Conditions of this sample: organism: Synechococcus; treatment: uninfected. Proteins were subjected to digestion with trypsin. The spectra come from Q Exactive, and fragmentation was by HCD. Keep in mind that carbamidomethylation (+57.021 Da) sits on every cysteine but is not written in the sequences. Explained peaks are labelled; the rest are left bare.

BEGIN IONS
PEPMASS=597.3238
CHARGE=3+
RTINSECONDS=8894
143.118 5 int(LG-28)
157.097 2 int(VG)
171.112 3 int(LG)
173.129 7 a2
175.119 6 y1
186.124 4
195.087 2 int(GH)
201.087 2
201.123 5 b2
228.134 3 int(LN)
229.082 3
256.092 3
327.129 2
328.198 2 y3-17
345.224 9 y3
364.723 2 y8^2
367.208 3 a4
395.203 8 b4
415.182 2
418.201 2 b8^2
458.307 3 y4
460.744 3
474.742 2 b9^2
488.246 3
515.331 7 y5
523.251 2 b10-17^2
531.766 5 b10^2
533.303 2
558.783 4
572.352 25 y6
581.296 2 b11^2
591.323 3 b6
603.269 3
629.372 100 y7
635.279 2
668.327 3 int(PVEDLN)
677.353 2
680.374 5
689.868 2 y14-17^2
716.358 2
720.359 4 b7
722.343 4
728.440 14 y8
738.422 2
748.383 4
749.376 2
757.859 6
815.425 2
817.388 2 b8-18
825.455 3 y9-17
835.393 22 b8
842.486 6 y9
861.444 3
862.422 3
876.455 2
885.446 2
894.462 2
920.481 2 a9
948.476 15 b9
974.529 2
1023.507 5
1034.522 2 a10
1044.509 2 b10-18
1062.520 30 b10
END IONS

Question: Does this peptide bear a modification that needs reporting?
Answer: No, none to report.

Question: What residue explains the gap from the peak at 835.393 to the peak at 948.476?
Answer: The peaks are 113.083 apart, matching leucine or isoleucine (L/I) with residue mass 113.084.

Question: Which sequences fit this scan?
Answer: SLGHPVEDLNVGGGLGIR
Estimated probability: 0.99